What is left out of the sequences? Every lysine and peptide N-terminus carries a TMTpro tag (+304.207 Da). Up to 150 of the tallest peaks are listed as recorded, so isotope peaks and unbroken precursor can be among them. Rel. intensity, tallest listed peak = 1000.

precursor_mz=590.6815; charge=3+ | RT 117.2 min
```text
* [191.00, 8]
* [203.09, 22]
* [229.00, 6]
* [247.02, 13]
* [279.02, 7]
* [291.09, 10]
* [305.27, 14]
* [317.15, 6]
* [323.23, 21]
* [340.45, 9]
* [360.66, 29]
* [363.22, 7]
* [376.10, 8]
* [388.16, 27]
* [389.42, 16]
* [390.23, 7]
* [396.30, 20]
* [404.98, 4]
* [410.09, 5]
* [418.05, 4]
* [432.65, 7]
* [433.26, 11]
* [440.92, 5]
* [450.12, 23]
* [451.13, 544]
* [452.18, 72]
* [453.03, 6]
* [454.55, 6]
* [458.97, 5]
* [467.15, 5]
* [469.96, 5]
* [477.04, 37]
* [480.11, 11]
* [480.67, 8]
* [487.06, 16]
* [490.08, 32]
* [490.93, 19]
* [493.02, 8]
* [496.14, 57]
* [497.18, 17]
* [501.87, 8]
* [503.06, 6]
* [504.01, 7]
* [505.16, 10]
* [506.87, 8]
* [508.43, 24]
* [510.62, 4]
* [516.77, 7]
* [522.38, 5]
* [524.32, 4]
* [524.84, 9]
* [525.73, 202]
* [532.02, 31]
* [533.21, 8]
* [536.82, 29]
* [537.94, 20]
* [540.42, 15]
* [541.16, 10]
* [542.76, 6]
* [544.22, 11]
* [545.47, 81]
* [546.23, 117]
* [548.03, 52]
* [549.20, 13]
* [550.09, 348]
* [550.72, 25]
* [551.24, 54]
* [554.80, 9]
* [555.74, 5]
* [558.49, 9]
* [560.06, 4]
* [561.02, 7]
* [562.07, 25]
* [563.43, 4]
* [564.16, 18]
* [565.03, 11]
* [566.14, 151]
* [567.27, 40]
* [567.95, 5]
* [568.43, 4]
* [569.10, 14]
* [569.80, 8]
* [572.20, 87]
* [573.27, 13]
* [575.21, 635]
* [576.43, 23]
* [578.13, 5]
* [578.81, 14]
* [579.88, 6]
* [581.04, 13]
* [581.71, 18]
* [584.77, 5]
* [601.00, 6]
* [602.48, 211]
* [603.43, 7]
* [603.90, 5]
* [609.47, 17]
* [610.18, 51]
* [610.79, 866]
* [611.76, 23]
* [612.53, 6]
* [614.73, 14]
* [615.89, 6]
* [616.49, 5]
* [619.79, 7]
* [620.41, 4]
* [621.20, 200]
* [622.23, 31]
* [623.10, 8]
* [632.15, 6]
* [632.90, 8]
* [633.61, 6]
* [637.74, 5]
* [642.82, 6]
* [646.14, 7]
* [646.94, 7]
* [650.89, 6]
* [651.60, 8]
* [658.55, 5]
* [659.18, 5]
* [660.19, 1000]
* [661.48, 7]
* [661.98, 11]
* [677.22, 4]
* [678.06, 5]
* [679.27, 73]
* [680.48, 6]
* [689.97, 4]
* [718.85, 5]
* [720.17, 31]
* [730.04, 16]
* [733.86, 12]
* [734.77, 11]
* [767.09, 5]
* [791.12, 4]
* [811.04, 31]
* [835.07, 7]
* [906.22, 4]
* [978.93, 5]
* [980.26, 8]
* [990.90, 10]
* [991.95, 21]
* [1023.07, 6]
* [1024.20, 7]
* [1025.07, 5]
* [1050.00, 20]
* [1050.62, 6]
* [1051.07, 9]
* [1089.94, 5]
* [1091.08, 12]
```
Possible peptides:
  EFTEPAAVAVK	almost certain
Formula: C69[13C]14H134N14[15N]4O23; Monoisotopic mass: 1769.0220 Da; Stretches of unproven order: E1-E4, P5-A6
Peaks accounted for:
mz,ion
360.66,y4++
396.30,y5++
451.13,y1
452.18,y1 13C
490.08,b6++
525.73,b7++
550.09,y2
566.14,b8-H2O++
575.21,b8++
610.79,b9++
621.20,y3
622.23,y3 13C
660.19,b10++
720.17,y4
811.04,b4

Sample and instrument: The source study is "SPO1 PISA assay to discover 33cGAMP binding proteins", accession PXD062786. Material from Bacillus phage SPO1 was analysed. Sample conditions: material: phage-infected cell lysate; extract: soluble protein after heat treatment (PISA); multiplexed conditions: buffer control, 3′3′-cGAMP 200 µM, 3′3′-cGG 200 µM; heat gradient 48–58 °C. Cleavage enzyme: trypsin. Instrument and fragmentation method: Orbitrap Eclipse, CID. Fragments were measured at unit resolution, so match them within 0.5 m/z.